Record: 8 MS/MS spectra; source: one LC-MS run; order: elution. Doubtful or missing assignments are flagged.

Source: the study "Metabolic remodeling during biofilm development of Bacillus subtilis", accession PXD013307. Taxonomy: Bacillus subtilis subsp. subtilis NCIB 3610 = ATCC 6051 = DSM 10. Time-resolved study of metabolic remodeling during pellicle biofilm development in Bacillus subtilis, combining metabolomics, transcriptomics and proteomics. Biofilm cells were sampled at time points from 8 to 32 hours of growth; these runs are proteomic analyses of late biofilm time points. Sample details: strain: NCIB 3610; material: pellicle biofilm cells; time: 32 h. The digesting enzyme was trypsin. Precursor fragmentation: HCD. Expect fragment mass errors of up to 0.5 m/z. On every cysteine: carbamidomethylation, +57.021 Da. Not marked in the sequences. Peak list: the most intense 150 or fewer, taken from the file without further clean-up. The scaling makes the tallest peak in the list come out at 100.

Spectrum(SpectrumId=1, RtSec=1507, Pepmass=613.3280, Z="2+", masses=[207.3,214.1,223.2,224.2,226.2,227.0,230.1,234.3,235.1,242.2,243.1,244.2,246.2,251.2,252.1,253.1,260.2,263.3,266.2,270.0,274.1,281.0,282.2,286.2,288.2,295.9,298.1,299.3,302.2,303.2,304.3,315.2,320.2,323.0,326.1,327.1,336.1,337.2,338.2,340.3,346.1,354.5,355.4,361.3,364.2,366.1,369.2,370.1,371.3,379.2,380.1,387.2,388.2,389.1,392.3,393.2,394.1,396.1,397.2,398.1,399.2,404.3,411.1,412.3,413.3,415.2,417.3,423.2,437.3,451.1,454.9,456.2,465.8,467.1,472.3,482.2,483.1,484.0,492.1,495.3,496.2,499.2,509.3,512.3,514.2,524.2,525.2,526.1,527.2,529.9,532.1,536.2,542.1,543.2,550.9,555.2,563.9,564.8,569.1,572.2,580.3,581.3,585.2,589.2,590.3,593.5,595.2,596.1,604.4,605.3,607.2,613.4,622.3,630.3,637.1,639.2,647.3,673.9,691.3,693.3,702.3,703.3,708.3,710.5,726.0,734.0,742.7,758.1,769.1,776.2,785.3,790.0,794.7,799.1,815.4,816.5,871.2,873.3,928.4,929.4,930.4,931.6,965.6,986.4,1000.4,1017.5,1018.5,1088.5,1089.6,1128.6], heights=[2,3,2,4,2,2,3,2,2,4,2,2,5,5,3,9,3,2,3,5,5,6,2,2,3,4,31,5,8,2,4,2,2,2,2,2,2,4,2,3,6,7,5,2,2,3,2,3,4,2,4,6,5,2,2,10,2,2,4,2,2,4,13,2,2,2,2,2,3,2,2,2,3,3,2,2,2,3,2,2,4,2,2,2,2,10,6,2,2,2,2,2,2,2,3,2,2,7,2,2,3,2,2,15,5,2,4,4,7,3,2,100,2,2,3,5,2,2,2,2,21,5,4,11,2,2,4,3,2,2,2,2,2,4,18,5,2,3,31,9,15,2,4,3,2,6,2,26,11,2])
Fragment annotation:
270.0 → a2
298.1 → b2
393.2 → b3-H2O
394.1 → b3-H2O 13C
404.3 → y3
411.1 → b3
412.3 → b3 13C
496.2 → a4
514.2 → y4-H2O
524.2 → b4
572.2 → y5-NH3
589.2 → y5
590.3 → y5 13C
604.4 → prec-H2O++
702.3 → y6
703.3 → y6 13C
815.4 → y7
816.5 → y7 13C
928.4 → y8
929.4 → y8 13C
1088.5 → y9
1089.6 → y9 13C
Ranking: {"HCLILGQTQR": "near certain"}

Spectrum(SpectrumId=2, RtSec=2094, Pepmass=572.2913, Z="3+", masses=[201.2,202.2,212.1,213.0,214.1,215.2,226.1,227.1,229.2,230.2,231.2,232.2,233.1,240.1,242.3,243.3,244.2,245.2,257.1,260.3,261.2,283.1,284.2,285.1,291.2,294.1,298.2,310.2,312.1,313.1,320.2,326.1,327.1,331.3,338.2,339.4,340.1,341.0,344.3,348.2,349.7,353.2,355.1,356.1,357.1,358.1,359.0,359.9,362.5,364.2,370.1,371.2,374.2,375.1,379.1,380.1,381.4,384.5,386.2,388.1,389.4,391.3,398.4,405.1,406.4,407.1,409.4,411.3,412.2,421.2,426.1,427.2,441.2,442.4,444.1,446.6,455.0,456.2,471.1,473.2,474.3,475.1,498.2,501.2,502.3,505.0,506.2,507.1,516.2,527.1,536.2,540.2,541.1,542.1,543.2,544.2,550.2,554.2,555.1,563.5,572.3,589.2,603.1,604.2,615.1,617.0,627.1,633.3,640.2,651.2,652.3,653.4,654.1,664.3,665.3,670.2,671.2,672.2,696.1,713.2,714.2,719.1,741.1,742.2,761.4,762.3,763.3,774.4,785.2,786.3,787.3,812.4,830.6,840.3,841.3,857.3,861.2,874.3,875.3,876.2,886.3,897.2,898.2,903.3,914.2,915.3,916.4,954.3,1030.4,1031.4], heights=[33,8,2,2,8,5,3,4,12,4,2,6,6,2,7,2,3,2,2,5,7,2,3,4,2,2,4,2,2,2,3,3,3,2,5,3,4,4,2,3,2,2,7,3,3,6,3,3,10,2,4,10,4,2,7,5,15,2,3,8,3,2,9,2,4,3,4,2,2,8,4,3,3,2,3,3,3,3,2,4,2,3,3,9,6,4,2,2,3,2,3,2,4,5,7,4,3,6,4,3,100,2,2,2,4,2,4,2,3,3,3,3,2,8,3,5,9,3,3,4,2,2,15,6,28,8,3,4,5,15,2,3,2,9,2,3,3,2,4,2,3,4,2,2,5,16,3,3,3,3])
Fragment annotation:
201.2 → b2
260.3 → y2
310.2 → a3
338.2 → b3
371.2 → b6++ or y3-NH3
381.4 → y6++
388.1 → y3
498.2 → b4
501.2 → y4
627.1 → b5
741.1 → b6
742.2 → b6 13C
761.4 → y6
762.3 → y6 13C
840.3 → b7
841.3 → b7 13C
954.3 → b8
Ranking: {"SLHCENVNPYIQLK": "near certain"}

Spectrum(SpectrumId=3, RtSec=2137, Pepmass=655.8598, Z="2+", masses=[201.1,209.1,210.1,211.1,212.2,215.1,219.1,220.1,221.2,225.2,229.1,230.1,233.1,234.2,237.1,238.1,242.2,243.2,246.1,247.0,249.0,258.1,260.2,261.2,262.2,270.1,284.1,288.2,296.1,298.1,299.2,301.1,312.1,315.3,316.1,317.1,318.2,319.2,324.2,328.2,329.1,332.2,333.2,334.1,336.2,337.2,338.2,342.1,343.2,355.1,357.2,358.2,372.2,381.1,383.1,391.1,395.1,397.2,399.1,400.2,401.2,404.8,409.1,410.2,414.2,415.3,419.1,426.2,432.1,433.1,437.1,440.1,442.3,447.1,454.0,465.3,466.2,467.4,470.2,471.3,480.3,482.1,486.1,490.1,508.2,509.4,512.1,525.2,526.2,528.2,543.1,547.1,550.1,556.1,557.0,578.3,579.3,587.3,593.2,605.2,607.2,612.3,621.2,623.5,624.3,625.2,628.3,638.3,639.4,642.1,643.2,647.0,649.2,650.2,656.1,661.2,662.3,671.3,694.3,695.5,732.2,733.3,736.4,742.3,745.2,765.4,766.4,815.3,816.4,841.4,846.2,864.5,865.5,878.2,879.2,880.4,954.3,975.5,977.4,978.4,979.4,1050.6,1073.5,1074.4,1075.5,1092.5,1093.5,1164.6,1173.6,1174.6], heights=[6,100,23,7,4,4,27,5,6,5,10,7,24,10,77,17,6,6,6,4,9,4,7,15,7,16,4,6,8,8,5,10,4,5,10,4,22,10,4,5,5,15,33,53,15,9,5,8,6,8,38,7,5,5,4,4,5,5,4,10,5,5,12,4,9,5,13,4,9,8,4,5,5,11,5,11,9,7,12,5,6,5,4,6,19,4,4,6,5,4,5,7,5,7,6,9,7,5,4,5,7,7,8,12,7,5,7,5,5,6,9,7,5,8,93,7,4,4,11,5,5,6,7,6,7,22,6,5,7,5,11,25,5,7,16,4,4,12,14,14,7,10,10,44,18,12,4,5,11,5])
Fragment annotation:
201.1 → b2-H2O
219.1 → b2
242.2 → y2-H2O
260.2 → y2
316.1 → b3-H2O
334.1 → b3
357.2 → y3
358.2 → y3 13C
419.1 → a4
447.1 → b4
470.2 → y4
471.3 → y4 13C
528.2 → b5-H2O
694.3 → y6
765.4 → y7
766.4 → y7 13C
841.4 → b8
864.5 → y8
865.5 → y8 13C
1092.5 → y10
1093.5 → y10 13C
1164.6 → b11
Ranking: {"M(ox)ADIVASHLPLK": "near certain"}

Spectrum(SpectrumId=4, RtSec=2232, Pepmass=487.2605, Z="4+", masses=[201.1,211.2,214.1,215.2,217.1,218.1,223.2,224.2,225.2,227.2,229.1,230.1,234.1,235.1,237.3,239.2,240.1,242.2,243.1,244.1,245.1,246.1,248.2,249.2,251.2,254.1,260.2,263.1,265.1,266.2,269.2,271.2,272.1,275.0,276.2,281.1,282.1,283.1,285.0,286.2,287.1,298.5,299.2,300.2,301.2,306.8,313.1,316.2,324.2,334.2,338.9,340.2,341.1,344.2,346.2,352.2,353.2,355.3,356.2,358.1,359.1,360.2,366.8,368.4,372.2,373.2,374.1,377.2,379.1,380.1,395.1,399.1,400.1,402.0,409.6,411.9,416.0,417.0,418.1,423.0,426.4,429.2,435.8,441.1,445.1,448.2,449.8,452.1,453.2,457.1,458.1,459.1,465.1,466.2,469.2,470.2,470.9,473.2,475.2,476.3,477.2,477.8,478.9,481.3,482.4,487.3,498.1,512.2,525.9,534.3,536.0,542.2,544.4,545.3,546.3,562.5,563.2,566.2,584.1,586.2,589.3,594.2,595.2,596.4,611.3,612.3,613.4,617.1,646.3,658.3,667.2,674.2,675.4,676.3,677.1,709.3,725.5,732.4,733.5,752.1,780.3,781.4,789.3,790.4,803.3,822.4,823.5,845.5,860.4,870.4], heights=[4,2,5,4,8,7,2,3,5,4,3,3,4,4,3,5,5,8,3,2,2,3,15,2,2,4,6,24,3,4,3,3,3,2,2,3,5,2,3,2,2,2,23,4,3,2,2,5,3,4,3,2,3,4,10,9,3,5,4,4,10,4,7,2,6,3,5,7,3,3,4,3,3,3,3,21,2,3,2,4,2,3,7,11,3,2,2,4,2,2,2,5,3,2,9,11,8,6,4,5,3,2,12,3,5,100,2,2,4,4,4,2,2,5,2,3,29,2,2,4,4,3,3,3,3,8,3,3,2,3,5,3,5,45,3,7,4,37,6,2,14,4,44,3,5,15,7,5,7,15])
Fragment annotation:
234.1 → y2
352.2 → b3
355.3 → b6++
411.9 → y7++
465.1 → b4
475.2 → y4
563.2 → b10++
612.3 → y5
613.4 → y5 13C
709.3 → b6
725.5 → y6
780.3 → b7
781.4 → b7 13C
789.3 → y14-H2O++ or y14-NH3++
822.4 → y7
823.5 → y7 13C
Ranking: {"ITHIEDAVNMPLHQISK": "near certain"}

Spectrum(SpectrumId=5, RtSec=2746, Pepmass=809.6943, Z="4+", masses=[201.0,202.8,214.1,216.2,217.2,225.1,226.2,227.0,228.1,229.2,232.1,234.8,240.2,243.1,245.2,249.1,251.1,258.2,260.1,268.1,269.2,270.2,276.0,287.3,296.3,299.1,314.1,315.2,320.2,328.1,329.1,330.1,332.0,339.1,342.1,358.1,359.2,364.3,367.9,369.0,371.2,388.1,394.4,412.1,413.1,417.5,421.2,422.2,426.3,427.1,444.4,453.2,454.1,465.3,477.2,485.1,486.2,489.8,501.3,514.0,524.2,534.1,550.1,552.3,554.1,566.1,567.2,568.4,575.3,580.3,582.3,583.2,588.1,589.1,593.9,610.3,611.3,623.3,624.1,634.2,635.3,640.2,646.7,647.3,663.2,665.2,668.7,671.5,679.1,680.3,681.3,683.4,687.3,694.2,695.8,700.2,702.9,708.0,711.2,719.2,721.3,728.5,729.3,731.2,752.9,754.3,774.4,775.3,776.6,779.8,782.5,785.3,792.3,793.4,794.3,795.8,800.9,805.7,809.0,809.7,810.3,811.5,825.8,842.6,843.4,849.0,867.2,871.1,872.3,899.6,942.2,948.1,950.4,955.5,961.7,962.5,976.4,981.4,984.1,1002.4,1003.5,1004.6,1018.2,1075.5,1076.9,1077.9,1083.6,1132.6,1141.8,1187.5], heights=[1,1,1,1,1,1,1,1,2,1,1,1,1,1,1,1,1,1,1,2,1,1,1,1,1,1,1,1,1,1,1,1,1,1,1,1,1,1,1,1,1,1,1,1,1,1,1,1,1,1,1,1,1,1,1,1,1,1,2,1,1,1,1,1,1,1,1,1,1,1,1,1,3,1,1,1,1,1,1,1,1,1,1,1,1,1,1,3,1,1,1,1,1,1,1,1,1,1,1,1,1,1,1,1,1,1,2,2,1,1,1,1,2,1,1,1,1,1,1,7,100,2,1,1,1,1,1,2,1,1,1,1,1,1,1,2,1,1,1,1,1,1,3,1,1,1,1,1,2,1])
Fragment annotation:
371.2 → b4-NH3
388.1 → b4
426.3 → y4-H2O
444.4 → y4
687.3 → y7
728.5 → b7
774.4 → y8
948.1 → b17++
955.5 → b9
1003.5 → y10
1076.9 → y21++
1083.6 → b10
1187.5 → y12
Ranking: {"GKTTLNINIKTEPFSLHPGLANDSVSGGVIR": "near certain"}

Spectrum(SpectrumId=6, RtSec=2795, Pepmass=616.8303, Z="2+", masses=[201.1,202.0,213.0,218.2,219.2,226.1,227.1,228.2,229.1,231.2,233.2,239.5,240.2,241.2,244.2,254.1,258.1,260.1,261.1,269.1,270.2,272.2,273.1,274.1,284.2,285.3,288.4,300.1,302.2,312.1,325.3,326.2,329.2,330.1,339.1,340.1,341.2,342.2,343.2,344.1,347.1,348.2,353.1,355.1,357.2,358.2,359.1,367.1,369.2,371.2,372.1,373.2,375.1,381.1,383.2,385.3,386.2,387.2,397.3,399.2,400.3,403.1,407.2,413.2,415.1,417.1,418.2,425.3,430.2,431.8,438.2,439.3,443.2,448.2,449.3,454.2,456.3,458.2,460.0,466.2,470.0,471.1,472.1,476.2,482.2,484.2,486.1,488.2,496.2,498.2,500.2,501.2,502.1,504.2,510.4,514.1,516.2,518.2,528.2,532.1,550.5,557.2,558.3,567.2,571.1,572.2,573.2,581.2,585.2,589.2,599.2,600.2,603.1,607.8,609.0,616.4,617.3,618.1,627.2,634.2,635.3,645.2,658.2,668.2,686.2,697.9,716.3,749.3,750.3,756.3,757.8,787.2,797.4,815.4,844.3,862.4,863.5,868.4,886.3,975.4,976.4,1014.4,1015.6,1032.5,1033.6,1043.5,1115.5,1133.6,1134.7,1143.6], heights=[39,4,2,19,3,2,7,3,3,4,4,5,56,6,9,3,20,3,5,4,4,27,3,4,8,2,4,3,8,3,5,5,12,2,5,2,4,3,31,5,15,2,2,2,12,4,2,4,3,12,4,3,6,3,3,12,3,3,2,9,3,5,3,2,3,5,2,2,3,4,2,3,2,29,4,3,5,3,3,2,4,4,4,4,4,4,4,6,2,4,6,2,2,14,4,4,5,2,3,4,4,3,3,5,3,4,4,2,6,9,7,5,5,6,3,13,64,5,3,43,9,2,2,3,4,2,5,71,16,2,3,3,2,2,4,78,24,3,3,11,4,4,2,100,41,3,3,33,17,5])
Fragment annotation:
201.1 → b2
218.2 → y2
240.2 → b3-H2O
258.1 → b3
329.2 → y3-H2O
343.2 → a4
347.1 → y3
371.2 → b4
372.1 → b4 13C
430.2 → y4-H2O
448.2 → y4
449.3 → y4 13C
484.2 → b5
599.2 → b6
634.2 → y5
635.3 → y5 13C
749.3 → y6
750.3 → y6 13C
862.4 → y7
863.5 → y7 13C
868.4 → b8-H2O
975.4 → y8
976.4 → y8 13C
1032.5 → y9
1033.6 → y9 13C
1115.5 → y10-H2O
1133.6 → y10
1134.7 → y10 13C
Ranking: {"VTGLLDWTEAK": "near certain"}

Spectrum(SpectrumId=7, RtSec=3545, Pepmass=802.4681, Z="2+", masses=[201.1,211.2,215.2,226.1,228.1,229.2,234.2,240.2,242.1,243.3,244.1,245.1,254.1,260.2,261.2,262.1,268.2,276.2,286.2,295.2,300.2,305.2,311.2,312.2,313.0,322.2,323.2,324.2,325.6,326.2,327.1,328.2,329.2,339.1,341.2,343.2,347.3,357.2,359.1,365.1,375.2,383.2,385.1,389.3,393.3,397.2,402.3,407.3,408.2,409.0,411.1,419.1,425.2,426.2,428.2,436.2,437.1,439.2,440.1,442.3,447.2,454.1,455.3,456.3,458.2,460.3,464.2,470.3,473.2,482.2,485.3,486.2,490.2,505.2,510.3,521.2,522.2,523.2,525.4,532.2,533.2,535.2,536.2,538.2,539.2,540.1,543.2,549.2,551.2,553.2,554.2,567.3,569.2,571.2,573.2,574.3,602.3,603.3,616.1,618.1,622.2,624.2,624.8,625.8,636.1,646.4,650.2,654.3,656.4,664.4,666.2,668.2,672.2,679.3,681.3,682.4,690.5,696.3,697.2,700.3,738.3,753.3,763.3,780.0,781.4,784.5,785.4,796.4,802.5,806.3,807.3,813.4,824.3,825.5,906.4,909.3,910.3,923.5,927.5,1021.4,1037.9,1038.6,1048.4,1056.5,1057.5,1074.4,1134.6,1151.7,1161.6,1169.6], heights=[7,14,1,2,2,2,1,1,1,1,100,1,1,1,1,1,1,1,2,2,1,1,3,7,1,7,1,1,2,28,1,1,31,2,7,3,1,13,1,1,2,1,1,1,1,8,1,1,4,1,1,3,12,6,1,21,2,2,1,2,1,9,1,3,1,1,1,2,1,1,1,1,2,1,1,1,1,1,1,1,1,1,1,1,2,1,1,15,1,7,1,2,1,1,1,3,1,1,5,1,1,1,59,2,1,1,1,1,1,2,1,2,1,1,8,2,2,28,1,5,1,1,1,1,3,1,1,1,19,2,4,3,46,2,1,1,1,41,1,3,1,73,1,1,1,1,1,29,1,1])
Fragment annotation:
322.2 → b3
436.2 → a5
454.1 → y8++
470.3 → y4
681.3 → b7-NH3
682.4 → b7-NH3 13C
Ranking: {"(pyro)-QIPAAFSSHIVPILK": "toss-up"}

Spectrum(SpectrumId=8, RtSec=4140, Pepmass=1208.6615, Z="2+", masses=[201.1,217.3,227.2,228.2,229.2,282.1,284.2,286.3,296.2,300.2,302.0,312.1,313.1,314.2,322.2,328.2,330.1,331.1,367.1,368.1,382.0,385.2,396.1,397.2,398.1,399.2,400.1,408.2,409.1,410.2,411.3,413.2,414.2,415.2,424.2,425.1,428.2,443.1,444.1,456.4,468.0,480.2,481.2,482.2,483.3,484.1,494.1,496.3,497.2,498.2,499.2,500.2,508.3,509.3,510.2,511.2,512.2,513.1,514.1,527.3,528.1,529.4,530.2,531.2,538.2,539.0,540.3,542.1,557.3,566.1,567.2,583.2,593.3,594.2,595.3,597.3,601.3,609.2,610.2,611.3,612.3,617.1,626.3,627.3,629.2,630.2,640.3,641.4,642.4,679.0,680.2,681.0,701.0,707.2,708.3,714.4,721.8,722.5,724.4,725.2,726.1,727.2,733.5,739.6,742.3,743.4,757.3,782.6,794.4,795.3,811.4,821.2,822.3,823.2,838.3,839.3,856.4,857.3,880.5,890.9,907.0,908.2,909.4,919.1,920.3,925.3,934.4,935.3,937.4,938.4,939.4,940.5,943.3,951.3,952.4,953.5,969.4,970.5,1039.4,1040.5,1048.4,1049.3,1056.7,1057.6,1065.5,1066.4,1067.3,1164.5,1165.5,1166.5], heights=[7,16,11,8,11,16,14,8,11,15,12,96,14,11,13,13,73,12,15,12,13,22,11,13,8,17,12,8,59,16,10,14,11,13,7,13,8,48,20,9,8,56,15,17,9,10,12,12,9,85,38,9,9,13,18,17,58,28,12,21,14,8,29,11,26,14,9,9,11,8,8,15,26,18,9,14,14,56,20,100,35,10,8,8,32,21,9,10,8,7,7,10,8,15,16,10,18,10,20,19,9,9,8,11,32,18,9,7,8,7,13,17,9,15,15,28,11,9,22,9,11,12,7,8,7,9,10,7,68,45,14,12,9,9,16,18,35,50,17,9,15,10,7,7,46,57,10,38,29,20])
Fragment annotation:
302.0 → a3
312.1 → b3-H2O
322.2 → y2
330.1 → b3
409.1 → y3
410.2 → y3 13C
415.2 → a4
425.1 → b4-H2O
443.1 → b4
444.1 → b4 13C
512.2 → b5-H2O
530.2 → b5
531.2 → b5 13C
538.2 → y4
601.3 → a6
609.2 → y5
610.2 → y5 13C
611.3 → b6-H2O
612.3 → b6-H2O 13C
629.2 → b6
714.4 → a7
724.4 → b7-H2O
742.3 → b7
743.4 → b7 13C
823.2 → y7
839.3 → b8-NH3
856.4 → b8
880.5 → y8
937.4 → y9
938.4 → y9 13C
952.4 → b9-NH3
969.4 → b9
1039.4 → b10-NH3
1040.5 → b10-NH3 13C
1048.4 → y10-NH3
1049.3 → y10-NH3 13C
1056.7 → b10
1065.5 → y10
1164.5 → y11
1165.5 → y11 13C
Ranking: {"DTLLSVLNLSPVVQGGTIAESFR": "near certain"}